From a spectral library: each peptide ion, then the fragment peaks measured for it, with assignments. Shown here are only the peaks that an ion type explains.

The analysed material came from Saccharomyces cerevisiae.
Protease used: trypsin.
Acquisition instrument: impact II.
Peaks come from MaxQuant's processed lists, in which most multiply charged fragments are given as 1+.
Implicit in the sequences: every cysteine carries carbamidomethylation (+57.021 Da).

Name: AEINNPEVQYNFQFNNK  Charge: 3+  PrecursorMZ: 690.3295
227.103 (12) "int PE";
261.159 (12) "y2";
286.174 (12) "a3";
325.667 (8) "y5^2+";
326.169 (21) "int PEV";
341.146 (17) "int NPE";
391.196 (9) "int VQY";
399.196 (12) "y6^2+";
428.215 (25) "b4";
505.243 (9) "y4-17";
522.269 (52) "y4";
525.227 (11) "b5-17";
542.255 (75) "b5";
650.323 (64) "y5";
751.325 (21) "b7-17";
768.352 (57) "b7";
797.390 (54) "y6";
850.390 (11) "b8-17";
867.422 (29) "b8";
911.436 (54) "y7";
995.475 (23) "b9";
1057.478 (22) "y8-17";
1074.499 (53) "y8";
1202.560 (19) "y9";
1510.694 (42) "y12-17";
1527.721 (100) "y12"
Match probability: 0.99